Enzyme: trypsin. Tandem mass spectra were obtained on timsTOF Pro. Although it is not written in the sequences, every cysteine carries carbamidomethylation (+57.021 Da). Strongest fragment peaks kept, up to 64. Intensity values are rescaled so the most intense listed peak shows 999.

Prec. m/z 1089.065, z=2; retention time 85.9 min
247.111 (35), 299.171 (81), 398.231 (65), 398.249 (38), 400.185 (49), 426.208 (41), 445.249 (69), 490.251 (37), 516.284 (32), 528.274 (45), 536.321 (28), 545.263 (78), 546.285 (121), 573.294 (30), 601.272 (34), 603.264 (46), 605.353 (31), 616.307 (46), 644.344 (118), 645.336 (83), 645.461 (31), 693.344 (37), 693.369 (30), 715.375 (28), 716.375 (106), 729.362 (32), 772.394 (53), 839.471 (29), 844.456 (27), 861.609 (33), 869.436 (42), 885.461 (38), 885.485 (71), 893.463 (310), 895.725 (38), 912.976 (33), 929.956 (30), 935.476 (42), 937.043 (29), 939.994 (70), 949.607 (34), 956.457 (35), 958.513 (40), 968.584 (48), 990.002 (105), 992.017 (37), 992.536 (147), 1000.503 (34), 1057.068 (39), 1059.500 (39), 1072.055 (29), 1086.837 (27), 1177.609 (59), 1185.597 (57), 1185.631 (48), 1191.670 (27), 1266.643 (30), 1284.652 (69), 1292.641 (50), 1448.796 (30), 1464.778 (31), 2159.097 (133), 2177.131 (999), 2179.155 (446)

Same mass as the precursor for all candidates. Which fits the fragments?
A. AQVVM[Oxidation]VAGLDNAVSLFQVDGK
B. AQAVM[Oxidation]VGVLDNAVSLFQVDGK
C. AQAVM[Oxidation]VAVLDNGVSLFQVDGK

A fits best. Totals of matched b and y ions: 15 for A, 12 for B and 7 for C.

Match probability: 99%
Interpreted peaks:
299.171 → b3
398.231 → b4
445.249 → int. VVM[Oxidation]V
528.274 → y5-H2O
545.263 → b5
546.285 → y5
644.344 → b6
693.369 → y6
715.375 → b7
772.394 → b8
885.485 → b9
893.463 → y8
939.994 → y18 2+
992.536 → y9
1000.503 → b10
1057.068 → p-CH4SO 2+
1177.609 → y11
1185.597 → b12
1266.643 → b13-H2O
1284.652 → b13
1292.641 → y12